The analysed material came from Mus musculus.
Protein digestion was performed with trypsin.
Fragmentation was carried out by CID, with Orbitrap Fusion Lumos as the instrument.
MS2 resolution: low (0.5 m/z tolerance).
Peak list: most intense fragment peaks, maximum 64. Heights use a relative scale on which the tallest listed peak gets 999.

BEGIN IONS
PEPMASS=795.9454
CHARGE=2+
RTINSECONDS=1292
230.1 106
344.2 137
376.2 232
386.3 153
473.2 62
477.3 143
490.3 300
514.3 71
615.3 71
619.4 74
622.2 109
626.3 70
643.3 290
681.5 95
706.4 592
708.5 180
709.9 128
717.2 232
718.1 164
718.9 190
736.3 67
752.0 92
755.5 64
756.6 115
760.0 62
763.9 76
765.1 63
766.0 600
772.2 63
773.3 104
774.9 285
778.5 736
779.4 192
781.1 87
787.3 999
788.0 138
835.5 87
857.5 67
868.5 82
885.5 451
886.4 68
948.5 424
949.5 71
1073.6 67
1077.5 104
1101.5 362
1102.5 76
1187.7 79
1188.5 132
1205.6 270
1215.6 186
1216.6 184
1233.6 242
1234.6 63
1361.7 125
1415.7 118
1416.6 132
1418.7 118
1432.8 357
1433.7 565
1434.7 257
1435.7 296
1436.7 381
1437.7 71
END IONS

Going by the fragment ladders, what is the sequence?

Precursor m/z 795.9454, charge 2+, neutral mass 1589.876 Da.

y series, read from the C-terminus, beginning at water plus a proton (19.018):
y1 376.2: +357.2 = K(+229.16)
y2 490.3: +114.1 = N
y3 619.4: +129.1 = E
y4 706.4: +87.0 = S
y5 835.5: +129.1 = E
y6 948.5: +113.0 = L/I
y7 1077.5: +129.0 = E
y8 1205.6: +128.1 = Q
From the end of the y ladder to the whole peptide (MH+): 385.3 = R with the terminal +229.16

The b series goes from the N-terminus, and its starting value is a proton (1.007):
b1 386.3: +385.3 = R with the terminal +229.16
b2 514.3: +128.0 = Q
b3 643.3: +129.0 = E
b4 756.6: +113.3 = L/I
b5 885.5: +128.9 = E
b7 1101.5: +216.0 = a gap, perhaps D + T, or E + S
b8 1215.6: +114.1 = N
Spacing between the final b ion and MH+ minus water: 357.3 = K(+229.16)

The sequence assigned to this spectrum is [TMT6plex]-RQELESENK[TMT6plex], and its computed mass is 1589.878 Da. Caveat: nothing in these steps tells L from I.

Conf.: confident, 99%
Ion assignments:
- 376.2: y1
- 386.3: b1
- 473.2: y2-NH3
- 490.3: y2
- 514.3: b2
- 615.3: a3
- 619.4: y3
- 626.3: b3-NH3
- 643.3: b3
- 706.4: y4
- 756.6: b4
- 787.3: precursor-H2O++
- 835.5: y5
- 857.5: a5
- 868.5: b5-NH3
- 885.5: b5
- 886.4: b5 isotope
- 948.5: y6
- 949.5: y6 isotope
- 1073.6: a7
- 1077.5: y7
- 1101.5: b7
- 1102.5: b7 isotope
- 1188.5: y8-NH3
- 1205.6: y8
- 1215.6: b8